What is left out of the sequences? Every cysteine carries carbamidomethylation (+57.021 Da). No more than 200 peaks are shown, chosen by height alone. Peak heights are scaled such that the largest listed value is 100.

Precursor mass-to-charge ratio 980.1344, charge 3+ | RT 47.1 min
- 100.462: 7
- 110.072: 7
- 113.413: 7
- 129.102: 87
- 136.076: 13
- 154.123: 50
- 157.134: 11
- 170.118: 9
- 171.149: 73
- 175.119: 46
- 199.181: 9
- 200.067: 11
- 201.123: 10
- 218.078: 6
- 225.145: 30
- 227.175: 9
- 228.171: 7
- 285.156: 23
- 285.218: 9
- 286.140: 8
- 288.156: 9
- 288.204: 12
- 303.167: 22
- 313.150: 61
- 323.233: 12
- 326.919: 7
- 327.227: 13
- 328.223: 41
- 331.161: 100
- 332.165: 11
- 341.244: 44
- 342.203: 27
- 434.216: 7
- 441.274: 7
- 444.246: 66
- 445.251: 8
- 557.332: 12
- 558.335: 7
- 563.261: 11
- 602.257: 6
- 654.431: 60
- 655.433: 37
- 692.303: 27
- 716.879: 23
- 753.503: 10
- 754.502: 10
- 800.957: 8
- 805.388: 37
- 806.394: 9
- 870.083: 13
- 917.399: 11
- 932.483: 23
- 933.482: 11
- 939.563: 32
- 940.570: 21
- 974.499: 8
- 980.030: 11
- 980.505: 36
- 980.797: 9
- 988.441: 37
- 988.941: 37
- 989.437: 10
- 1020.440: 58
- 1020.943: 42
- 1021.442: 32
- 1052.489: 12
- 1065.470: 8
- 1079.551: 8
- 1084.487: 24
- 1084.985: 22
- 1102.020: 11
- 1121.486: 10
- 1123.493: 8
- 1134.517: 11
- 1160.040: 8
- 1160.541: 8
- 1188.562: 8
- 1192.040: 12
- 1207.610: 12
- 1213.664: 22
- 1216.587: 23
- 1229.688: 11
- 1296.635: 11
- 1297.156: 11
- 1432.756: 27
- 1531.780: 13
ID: (carb)-SSILLDVKPWDDETDM(ox)TKLEECVR
Probability: 40%
Also possible: anything else, probability 60%
Fragment annotation: y1 = 175.12, b2-H2O = 200.07, b2 = 218.08, a3 = 303.17, b3-H2O = 313.15, b3 = 331.16, b3 isotope = 332.17, internal LLD = 342.20, y3 = 434.22, internal LLDV = 441.27, b4 = 444.25, b4 isotope = 445.25, b5 = 557.33, b5 isotope = 558.34, y4 = 563.26, y5 = 692.30, y6 = 805.39, y6 isotope = 806.39, y21 3+ = 870.08, y16-CH4SO 2+ = 988.44, y16-CH4SO 2+ isotope = 988.94, y16-CH4SO 2+ 2nd isotope = 989.44, y16 2+ = 1020.44, y16 2+ isotope = 1020.94, y16 2+ 2nd isotope = 1021.44, y17-CH4SO 2+ = 1052.49, y17 2+ = 1084.49, y17 2+ isotope = 1084.99, b20 2+ = 1188.56

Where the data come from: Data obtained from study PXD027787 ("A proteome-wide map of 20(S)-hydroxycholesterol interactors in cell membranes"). The origin of the sample is Mus musculus. Sample details: strain: NIH3T3; material: cell lysate; extract: biotinylated 20(S)-hydroxycholesterol probe pulldown. Proteolysis: trypsin. The data were collected using HCD fragmentation.